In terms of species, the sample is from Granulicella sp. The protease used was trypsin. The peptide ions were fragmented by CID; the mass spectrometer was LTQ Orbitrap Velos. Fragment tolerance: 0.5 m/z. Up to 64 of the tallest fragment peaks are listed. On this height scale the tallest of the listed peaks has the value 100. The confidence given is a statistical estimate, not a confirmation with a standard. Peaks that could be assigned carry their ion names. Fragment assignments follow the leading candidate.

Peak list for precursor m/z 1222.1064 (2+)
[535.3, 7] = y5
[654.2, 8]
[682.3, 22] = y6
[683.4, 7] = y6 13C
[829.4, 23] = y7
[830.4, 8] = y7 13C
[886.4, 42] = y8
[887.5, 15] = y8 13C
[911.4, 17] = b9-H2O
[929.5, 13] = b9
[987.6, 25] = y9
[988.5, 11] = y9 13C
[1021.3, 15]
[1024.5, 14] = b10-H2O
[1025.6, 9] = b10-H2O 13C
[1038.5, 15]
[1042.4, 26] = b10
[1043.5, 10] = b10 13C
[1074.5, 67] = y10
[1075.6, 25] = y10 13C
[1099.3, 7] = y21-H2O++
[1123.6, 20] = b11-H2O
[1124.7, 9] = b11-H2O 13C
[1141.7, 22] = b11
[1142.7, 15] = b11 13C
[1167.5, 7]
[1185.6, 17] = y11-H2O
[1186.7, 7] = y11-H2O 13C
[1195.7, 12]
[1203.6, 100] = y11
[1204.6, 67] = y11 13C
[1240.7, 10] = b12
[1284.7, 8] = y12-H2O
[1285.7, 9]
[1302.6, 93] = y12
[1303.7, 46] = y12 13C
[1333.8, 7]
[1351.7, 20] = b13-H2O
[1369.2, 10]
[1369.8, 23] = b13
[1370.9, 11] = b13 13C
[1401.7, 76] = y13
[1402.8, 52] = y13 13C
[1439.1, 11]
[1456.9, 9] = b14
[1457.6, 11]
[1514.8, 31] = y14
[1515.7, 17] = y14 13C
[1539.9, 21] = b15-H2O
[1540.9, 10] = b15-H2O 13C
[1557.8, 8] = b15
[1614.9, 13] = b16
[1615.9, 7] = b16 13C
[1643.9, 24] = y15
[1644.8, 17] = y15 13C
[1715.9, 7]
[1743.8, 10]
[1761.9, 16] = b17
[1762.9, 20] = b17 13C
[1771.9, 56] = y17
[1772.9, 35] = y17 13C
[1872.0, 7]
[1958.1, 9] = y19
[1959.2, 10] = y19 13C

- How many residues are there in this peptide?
  Residue count: 23.

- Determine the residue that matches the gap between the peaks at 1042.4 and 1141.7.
  They sit 99.3 apart, and that matches valine (V) (residue mass 99.1).

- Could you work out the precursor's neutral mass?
  2442.198 Da, i.e. (m/z − 1.00728) × 2.

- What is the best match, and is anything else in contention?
  LDWASVGAEIVVESTGFFTDATK
Confidence: 99%

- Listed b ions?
  b9, b10, b11, b12, b13, b14, b15, b16 and b17.

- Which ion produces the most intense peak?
  m/z 1203.6 is labelled y11, which refers to the last 11 residues (ESTGFFTDATK), charge 1+.

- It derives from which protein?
  Glyceraldehyde-3-phosphate dehydrogenase (GRAN_2785, A0A4Q0T1T0, Granulicella sibirica), residues 83 to 105.